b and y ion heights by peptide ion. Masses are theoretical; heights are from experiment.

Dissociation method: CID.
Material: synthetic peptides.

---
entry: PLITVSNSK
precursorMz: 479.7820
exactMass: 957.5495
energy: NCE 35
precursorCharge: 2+
x: [147.113, 211.144, 234.145, 318.172, 324.228, 348.188, 374.714, 425.276, 431.256, 435.220, 524.344, 534.288, 611.376, 635.336, 725.419, 748.420, 812.451, 861.504]
RelativeIntensity: [1, 45, 1, 1, 17, 3, 1, 7, 1, 15, 4, 15, 1, 64, 1, 100, 1, 8]
ann: ["y1", "b2", "y2", "y6^2", "b3", "y3", "y7^2", "b4", "y8^2", "y4", "b5", "y5", "b6", "y6", "b7", "y7", "b8", "y8"]

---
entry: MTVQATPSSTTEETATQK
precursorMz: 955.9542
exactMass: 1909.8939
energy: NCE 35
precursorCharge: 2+
x: [275.171, 332.164, 376.219, 447.256, 460.222, 531.260, 548.262, 548.304, 632.307, 640.304, 677.346, 690.828, 726.347, 729.360, 790.376, 806.389, 816.392, 839.910, 890.434, 903.424, 907.437, 1004.472, 1008.484, 1095.516, 1105.519, 1182.548, 1234.562, 1279.601, 1363.605, 1380.649, 1451.686, 1464.652, 1535.689, 1579.745, 1636.737, 1678.813, 1764.796]
RelativeIntensity: [1, 1, 2, 1, 2, 3, 2, 2, 8, 1, 3, 1, 1, 1, 7, 2, 1, 6, 1, 1, 3, 1, 3, 2, 1, 2, 1, 100, 1, 25, 11, 1, 2, 1, 1, 1, 1]
ann: ["y2", "b3", "y3", "y4", "b4", "b5", "y10^2", "y5", "b6", "y12^2", "y6", "y13^2", "y14^2", "b7", "y15^2", "y7", "b8", "y16^2", "y17^2", "b9", "y8", "b10", "y9", "y10", "b11", "y11", "b12", "y12", "b13", "y13", "y14", "b14", "b15", "y15", "b16", "y16", "b17"]

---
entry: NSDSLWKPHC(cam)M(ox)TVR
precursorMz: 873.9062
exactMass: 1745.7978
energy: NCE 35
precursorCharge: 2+
x: [317.109, 375.235, 404.141, 416.203, 517.225, 522.270, 533.259, 613.275, 615.797, 672.339, 682.301, 703.305, 715.855, 737.316, 773.369, 786.850, 816.885, 819.360, 831.400, 916.413, 928.452, 1044.508, 1065.511, 1225.542, 1230.587, 1343.671, 1372.577, 1430.703, 1473.625, 1572.693, 1632.762]
RelativeIntensity: [3, 1, 4, 1, 7, 3, 1, 3, 4, 6, 7, 19, 34, 7, 9, 4, 8, 16, 14, 100, 3, 26, 2, 2, 11, 2, 2, 1, 18, 3, 1]
ann: ["b3", "y3", "b4", "b7^2", "b5", "y4", "b9^2", "b10^2", "y9^2", "y10^2", "y5", "b6", "y11^2", "b12^2", "y12^2", "b13^2", "y13^2", "y6", "b7", "y7", "b8", "y8", "b9", "b10", "y9", "y10", "b11", "y11", "b12", "b13", "y13"]

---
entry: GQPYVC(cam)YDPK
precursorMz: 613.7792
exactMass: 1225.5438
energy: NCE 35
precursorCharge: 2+
x: [186.087, 244.166, 283.140, 359.193, 391.181, 446.203, 521.239, 545.272, 585.268, 682.286, 705.302, 781.355, 868.366, 944.418, 983.393, 1041.471, 1080.446]
RelativeIntensity: [4, 5, 1, 1, 1, 1, 100, 2, 1, 4, 1, 3, 1, 1, 7, 45, 1]
ann: ["b2", "y2", "b3", "y3", "y6^2", "b4", "y8^2", "b5", "y9^2", "y5", "b6", "y6", "b7", "y7", "b8", "y8", "b9"]

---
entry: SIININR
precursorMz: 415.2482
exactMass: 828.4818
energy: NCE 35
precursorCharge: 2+
x: [175.119, 201.123, 258.648, 289.162, 314.207, 315.190, 371.732, 402.246, 428.250, 516.289, 541.334, 629.373, 655.377, 742.457]
RelativeIntensity: [2, 43, 1, 12, 13, 32, 1, 11, 4, 38, 5, 100, 1, 1]
ann: ["y1", "b2", "y4^2", "y2", "b3", "y5^2", "y6^2", "y3", "b4", "y4", "b5", "y5", "b6", "y6"]

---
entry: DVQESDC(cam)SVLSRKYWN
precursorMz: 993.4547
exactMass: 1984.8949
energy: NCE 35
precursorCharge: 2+
x: [319.140, 343.161, 472.204, 482.203, 533.296, 559.236, 576.812, 610.298, 656.827, 674.263, 714.340, 757.856, 766.399, 822.378, 834.293, 834.388, 853.432, 886.407, 921.325, 927.428, 935.941, 966.516, 1020.394, 1065.584, 1133.478, 1152.616, 1220.510, 1312.647, 1376.611, 1427.674, 1504.706, 1514.706, 1643.748, 1667.769, 1771.807]
RelativeIntensity: [1, 5, 10, 2, 2, 7, 2, 6, 14, 7, 4, 14, 12, 14, 75, 75, 32, 18, 8, 70, 100, 67, 7, 9, 10, 12, 4, 47, 17, 9, 19, 14, 7, 3, 1]
ann: ["y2", "b3", "b4", "y3", "y8^2", "b5", "y9^2", "y4", "y10^2", "b6", "y11^2", "y12^2", "y5", "y13^2", "b7", "b14^2", "y6", "y14^2", "b8", "b15^2", "y15^2", "y7", "b9", "y8", "b10", "y9", "b11", "y10", "b12", "y11", "b13", "y12", "y13", "b14", "y14"]

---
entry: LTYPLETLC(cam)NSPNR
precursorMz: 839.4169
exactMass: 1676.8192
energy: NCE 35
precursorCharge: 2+
x: [289.162, 378.202, 386.215, 473.247, 475.255, 481.230, 545.751, 587.290, 588.339, 650.819, 717.382, 732.351, 747.320, 782.875, 818.429, 860.404, 931.513, 961.452, 1090.495, 1091.544, 1203.579, 1205.587, 1292.619, 1300.631, 1389.672, 1463.695, 1503.715, 1564.742]
RelativeIntensity: [1, 1, 8, 8, 1, 1, 1, 8, 3, 100, 7, 94, 24, 4, 3, 11, 3, 25, 15, 8, 4, 4, 4, 44, 1, 2, 2, 1]
ann: ["y2", "b3", "y3", "y4", "b4", "y8^2", "y9^2", "y5", "b5", "y11^2", "b6", "y12^2", "y6", "y13^2", "b7", "y7", "b8", "y8", "y9", "b9", "y10", "b10", "b11", "y11", "b12", "y12", "b13", "y13"]

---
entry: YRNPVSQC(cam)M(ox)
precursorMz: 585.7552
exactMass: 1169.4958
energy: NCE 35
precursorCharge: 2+
x: [166.053, 266.137, 320.172, 326.084, 359.188, 423.217, 434.215, 454.142, 503.232, 504.223, 531.267, 541.174, 630.336, 640.243, 717.368, 737.296, 845.426, 851.339, 1005.457, 1007.440]
RelativeIntensity: [1, 1, 12, 35, 1, 1, 17, 10, 3, 1, 3, 68, 100, 2, 20, 16, 33, 17, 13, 1]
ann: ["y1", "b4^2", "b2", "y2", "b6^2", "b7^2", "b3", "y3", "b8^2", "y8^2", "b4", "y4", "b5", "y5", "b6", "y6", "b7", "y7", "b8", "y8"]